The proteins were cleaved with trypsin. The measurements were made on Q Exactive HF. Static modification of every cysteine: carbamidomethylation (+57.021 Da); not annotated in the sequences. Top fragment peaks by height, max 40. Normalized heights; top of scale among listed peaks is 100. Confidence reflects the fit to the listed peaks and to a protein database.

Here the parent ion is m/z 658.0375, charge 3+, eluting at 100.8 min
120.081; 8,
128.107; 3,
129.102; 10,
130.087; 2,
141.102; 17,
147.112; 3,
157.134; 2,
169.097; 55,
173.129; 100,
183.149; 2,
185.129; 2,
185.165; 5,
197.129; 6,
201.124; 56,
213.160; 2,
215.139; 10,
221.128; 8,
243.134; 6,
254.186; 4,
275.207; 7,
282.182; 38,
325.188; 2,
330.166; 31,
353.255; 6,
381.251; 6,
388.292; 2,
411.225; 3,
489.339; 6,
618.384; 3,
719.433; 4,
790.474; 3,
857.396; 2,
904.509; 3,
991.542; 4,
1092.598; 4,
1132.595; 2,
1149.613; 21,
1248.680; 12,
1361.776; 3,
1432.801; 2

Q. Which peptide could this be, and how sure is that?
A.
1. SLEIPAIVGTSNATETIKK (confidence 99%)

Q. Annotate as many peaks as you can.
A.
129.102: y1-18
130.087: y1-17
141.102: int. PA-28
147.112: y1
157.134: int. AI-28
169.097: int. PA
173.129: a2
185.129: int. AI
185.165: int. IV-28
197.129: int. TI-18
201.124: b2
213.160: int. IV
215.139: int. TI
243.134: int. LE
275.207: y2
282.182: int. IPA
330.166: b3
381.251: int. PAIV
388.292: y3
411.225: int. EIPA
489.339: y4
618.384: y5
719.433: y6
790.474: y7
904.509: y8
991.542: y9
1092.598: y10
1132.595: y11-17
1149.613: y11
1248.680: y12
1361.776: y13
1432.801: y14